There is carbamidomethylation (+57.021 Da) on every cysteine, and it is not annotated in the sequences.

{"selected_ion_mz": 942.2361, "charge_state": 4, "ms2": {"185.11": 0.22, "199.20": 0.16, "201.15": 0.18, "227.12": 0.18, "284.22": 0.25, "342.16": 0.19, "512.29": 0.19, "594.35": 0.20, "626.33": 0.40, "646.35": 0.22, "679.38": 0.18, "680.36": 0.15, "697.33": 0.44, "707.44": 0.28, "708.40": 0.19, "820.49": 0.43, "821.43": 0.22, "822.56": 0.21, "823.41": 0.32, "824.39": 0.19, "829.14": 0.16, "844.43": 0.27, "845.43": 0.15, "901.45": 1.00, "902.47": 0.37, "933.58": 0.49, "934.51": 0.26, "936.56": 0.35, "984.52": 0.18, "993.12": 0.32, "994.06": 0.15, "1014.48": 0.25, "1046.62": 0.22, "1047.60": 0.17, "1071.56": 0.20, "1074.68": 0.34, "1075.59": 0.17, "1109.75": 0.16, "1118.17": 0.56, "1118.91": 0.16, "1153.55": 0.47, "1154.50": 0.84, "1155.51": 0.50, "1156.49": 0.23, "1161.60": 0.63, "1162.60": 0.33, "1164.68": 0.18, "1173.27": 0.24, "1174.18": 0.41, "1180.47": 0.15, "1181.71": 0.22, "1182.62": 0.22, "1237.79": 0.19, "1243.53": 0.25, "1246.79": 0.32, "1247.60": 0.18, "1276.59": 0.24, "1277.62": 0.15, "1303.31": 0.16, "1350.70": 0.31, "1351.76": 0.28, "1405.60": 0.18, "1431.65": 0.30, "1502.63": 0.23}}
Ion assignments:
185.11  y1
512.29  y4
594.35  b5
626.33  y5
679.38  y6-18 or a6
697.33  y6
707.44  b6
820.49  b7
821.43  b7 isotope
829.14  y14(2+)
844.43  y7
845.43  y7 isotope
901.45  y8
902.47  y8 isotope
933.58  b8
934.51  b8 isotope
936.56  y16(2+)
993.12  y17(2+)
1014.48  y9
1046.62  b9
1047.60  b9 isotope
1074.68  y18(2+)
1118.17  y19(2+)
1161.60  y10
1162.60  y10 isotope
1246.79  y21(2+)
1276.59  y11
1277.62  y11 isotope
1303.31  y22(2+) or b22(2+)
1405.60  y12
What it could be:
  TK[Label:13C(6)15N(2)]DQILLLIDIEQSYINTNHEDFIGFANAQQR[Label:13C(6)15N(4)] | 99%
PTMs: a heavy SILAC label on K2 and a heavy SILAC label on R32 | Theoretical neutral mass: 3764.9129 Da | Precursor mass error: +0.6 ppm | Intensity explained: 53% | Bond coverage: 21 of 31 | From protein: Dynamin-2 (DNM2, P50570) | Residues: 471-502

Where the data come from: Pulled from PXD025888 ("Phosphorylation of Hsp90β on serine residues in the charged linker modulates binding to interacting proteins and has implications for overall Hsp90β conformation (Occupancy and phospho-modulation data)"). Organism(s): Homo sapiens. Source instrument: Orbitrap Fusion. Low-resolution MS/MS; allow 0.5 m/z on fragment masses.